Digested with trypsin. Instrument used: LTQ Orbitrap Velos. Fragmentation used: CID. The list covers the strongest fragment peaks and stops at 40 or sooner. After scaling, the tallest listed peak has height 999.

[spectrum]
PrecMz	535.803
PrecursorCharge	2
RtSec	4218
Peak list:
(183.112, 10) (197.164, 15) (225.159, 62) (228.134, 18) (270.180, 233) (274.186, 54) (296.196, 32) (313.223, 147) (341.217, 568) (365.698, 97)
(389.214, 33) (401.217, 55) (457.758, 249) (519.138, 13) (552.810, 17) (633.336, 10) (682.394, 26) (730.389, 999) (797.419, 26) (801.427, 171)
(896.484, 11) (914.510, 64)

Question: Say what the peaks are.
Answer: 274.186: y2, 389.214: y3, 633.336: y5, 730.389: y6, 365.698: y6^2+, 801.427: y7, 401.217: y7^2+, 914.510: y8, 457.758: y8^2+, 270.180: b3, 341.217: b4, 682.394: b7, 797.419: b8, 896.484: b9, 313.223: a4

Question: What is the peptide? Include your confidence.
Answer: GVLAPMLDVR [high, 99%]